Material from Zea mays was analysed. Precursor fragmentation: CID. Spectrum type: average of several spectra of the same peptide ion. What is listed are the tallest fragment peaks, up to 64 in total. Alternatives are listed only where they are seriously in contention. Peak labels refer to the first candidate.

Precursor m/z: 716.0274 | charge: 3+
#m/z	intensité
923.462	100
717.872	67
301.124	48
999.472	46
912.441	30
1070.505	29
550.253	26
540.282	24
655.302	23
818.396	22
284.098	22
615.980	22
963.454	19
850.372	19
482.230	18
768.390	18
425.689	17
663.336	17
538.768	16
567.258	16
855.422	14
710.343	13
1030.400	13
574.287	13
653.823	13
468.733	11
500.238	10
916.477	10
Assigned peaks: y(4)+ at 540.282; y(5)+ at 655.302; y(6)+ at 768.390; y(7)+ at 855.422; y(8)+ at 912.441; y(9)+ at 999.472; y(9)++ at 500.238; y(10)+ at 1070.505; y(15)++ at 818.396; y(17)++ at 923.462; y(17)+++ at 615.980; b(2)+ at 301.124; b(7)+ at 850.372; b(7)++ at 425.689; b(8)+ at 963.454; b(8)++ at 482.230; b(9)++ at 538.768; b(10)++ at 574.287; p-NH3+++ at 710.343; internal-PLHSD at 550.253; internal-PLHSDI at 663.336
Matches:
1. YHPLHSDILASGSLDHEVR	near certain
PTMs: none
Monoisotopic mass: 2145.0603 Da
Order taken from the database: Y1-H2, P3-L4, H5-D7, H16-R19